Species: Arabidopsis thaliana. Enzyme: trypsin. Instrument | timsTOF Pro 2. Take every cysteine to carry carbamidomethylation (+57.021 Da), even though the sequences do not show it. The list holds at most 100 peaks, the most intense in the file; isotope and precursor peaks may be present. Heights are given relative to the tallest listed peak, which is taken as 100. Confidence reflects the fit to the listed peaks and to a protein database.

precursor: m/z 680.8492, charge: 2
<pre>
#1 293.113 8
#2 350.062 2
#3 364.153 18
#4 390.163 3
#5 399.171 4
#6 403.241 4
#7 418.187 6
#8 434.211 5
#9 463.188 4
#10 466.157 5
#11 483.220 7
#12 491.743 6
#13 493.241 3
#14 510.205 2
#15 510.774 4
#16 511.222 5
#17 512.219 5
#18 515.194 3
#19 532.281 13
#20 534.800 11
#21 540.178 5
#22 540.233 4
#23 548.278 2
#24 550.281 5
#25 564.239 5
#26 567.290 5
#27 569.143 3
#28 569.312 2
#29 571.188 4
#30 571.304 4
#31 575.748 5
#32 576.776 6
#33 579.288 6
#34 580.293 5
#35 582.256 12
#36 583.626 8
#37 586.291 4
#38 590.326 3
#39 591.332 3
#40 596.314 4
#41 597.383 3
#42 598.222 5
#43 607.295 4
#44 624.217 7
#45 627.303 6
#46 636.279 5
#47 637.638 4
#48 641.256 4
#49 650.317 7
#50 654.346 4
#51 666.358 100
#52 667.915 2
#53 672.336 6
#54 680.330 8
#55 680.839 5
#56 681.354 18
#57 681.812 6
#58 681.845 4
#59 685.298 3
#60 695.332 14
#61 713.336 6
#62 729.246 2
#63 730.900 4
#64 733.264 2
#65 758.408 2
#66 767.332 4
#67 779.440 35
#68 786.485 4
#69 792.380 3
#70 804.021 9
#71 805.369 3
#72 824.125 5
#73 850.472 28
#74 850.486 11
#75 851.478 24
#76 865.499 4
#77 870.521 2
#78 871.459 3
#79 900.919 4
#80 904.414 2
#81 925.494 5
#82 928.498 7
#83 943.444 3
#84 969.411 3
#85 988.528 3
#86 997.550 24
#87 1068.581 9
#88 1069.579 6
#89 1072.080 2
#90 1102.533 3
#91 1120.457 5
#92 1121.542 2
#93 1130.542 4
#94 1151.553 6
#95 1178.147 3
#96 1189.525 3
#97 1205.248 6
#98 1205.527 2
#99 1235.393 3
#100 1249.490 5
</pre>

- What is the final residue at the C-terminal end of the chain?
  That is arginine (R).

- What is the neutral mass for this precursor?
  Evaluating 2 × (m/z − 1.00728) gives 1359.684 Da.

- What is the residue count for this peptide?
  Residues: 12.

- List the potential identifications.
  YEAFALPEPAPR (confidence 0.99)

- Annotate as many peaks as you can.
  666.358 y6; 779.440 y7; 850.472 y8; 851.478 y8 iso1; 997.550 y9; 364.153 b3; 695.332 b6; 582.256 b5; 534.800 y10^2; 1068.581 y10; 293.113 b2; 1069.579 y10 iso1; 672.336 parent-17^2; 564.239 b5-18; 511.222 b4; 792.380 b7; 569.312 y5

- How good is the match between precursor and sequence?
  Theory gives m/z 680.8484; the error is then +1.1 ppm.